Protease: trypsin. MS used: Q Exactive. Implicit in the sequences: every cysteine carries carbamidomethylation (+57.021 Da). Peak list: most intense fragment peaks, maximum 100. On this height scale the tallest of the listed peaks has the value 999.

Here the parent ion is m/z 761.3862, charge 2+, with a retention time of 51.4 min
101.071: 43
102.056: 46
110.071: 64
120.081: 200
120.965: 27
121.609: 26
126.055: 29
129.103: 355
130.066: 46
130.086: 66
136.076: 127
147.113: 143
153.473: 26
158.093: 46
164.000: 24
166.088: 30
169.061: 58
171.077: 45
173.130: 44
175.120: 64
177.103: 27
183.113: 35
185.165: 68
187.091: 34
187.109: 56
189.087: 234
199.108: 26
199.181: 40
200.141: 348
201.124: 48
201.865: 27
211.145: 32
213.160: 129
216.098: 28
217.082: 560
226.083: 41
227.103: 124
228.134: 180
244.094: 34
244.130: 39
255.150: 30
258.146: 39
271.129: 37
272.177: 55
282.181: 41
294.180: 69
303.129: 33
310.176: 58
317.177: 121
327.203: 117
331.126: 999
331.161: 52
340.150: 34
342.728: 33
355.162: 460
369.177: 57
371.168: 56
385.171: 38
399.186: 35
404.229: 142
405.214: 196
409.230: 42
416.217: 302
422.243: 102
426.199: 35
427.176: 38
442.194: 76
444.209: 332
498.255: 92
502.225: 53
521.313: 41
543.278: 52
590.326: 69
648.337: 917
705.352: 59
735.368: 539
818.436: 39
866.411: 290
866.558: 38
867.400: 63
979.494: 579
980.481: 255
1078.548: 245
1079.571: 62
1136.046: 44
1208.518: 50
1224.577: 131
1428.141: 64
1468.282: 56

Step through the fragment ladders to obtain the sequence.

With a charge of 2+, the precursor at m/z 761.3862 amounts to 1520.758 Da as a neutral molecule.

y series, C-terminal end first, starting from the mass of water plus a proton (19.018):
y1 147.113: +128.095 = K
y2 294.180: +147.067 = F
y3 422.243: +128.063 = Q
y5 648.337: +226.094 = a gap that fits E + P (order open)
y6 735.368: +87.031 = S
y7 866.411: +131.043 = M
y8 979.494: +113.083 = L/I
Subtracting the last y ion from MH+: 542.27 = a gap of unknown composition

b ions, from the N-terminus, starting at a proton (1.007):
b2 217.082: +216.075 = a gap that fits D + T, or E + S (order open)
b3 331.126: +114.044 = N
b4 444.209: +113.083 = L/I
b5 543.278: +99.069 = V

Reading, N- to C-terminus: {216.075}NLVLMS{226.094}QFK (unresolved stretches are given as masses). Read L as L or I.

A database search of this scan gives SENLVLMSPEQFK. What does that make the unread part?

216.075 = SE (calculated 216.075)
226.094 = PE (calculated 226.095)
Its calculated mass is 1520.754 Da, and the precursor gives 1520.758.

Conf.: secure, 99%
Labelled peaks:
ion	m/z
imm(Q)	101.071
imm(E)	102.056
imm(F)	120.081
y1-H2O	129.103
y1-NH3	130.086
y1	147.113
internal-LV-CO	185.165
a2	189.087
internal-PE-CO	199.108
internal-NL-CO	200.141
internal-LV	213.160
internal-EN-CO	216.098
b2	217.082
internal-EN-H2O	226.083
internal-PE	227.103
internal-NL	228.134
internal-EN	244.094
y2	294.180
a3	303.129
internal-NLV	327.203
b3	331.126
internal-PEQ	355.162
y3-H2O	404.229
y3-NH3	405.214
a4	416.217
y3	422.243
b4-H2O	426.199
internal-SPEQ	442.194
b4	444.209
b5	543.278
y5	648.337
y6	735.368
y7	866.411
y8	979.494